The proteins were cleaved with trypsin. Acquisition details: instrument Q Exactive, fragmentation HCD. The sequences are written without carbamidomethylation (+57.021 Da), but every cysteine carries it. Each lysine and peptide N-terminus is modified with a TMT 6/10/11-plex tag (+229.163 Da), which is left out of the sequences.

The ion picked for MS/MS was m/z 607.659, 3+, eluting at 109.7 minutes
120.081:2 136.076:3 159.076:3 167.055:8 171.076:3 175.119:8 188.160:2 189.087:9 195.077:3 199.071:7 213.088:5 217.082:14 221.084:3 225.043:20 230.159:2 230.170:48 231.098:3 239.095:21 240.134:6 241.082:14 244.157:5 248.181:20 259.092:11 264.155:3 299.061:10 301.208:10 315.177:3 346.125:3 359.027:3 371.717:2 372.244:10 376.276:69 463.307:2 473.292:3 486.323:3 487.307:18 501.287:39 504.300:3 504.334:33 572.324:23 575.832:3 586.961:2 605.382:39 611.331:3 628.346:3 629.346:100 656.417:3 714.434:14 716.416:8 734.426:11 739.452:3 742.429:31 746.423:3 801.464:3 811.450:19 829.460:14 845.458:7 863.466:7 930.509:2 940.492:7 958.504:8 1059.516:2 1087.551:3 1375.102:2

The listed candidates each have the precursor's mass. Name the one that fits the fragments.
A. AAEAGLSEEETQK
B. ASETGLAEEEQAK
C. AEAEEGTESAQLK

A, namely AAEAGLSEEETQK. Count the b and y ions that match: 14 for A, 2 for B and 3 for C.

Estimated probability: 0.99
Annotation: 376.276 is y1 | 504.334 is y2 | 605.382 is y3 | 734.426 is y4 | 863.466 is y5 | 301.208 is b1 | 372.244 is b2 | 501.287 is b3 | 572.324 is b4 | 629.346 is b5 | 742.429 is b6 | 829.460 is b7 | 958.504 is b8 | 1087.551 is b9 | 486.323 is y2-H2O | 487.307 is y2-NH3 | 244.157 is y2-NH3++ | 716.416 is y4-H2O | 845.458 is y5-H2O | 611.331 is b5-H2O | 811.450 is b7-H2O | 940.492 is b8-H2O | 473.292 is a3 | 714.434 is a6 | 801.464 is a7 | 930.509 is a8 | 189.087 is int(SE-CO) | 199.071 is int(SE-H2O) | 213.088 is int(ET-H2O) | 217.082 is int(SE) | 231.098 is int(ET) | 241.082 is int(EE-H2O) | 259.092 is int(EE) | 346.125 is int(SEE) | 230.170 is tag ion